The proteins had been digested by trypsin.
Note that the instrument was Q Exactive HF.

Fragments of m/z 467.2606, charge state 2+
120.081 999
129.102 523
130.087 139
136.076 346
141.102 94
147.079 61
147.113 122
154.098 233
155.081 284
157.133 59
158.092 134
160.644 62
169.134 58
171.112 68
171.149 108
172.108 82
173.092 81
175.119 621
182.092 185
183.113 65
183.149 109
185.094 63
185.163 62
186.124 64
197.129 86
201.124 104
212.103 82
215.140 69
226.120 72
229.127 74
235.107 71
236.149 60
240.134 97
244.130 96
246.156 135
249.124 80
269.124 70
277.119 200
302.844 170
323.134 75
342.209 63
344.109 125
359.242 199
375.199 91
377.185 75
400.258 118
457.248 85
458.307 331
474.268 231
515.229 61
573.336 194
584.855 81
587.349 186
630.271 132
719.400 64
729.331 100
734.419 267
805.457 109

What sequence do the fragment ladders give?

The precursor at m/z 467.2606, charge 2+, has a neutral mass of 932.507 Da.

Start at 19.018 (water plus a proton) and follow the y series from the C-terminus:
y1 175.119: +156.101 = R
y2 246.156: +71.037 = A
y3 359.242: +113.086 = L/I
y4 458.307: +99.065 = V
y5 587.349: +129.042 = E
y6 734.419: +147.070 = F
y7 805.457: +71.038 = A
Interval from the last y ion to the full peptide (MH+): 128.06 = Q

matched_peptide = QAFEVIAR; calculated_mass = 932.508 Da. Caveat: nothing in these steps tells L from I.

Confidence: high
Explained peaks: imm(F) 120.081; y1 175.119; y4 458.307; y6 734.419; y3 359.242; y5 587.349; b2-H2O 182.092; y2 246.156; y1-NH3 158.092; y7 805.457; a2 172.108; y2-NH3 229.127; y3-NH3 342.209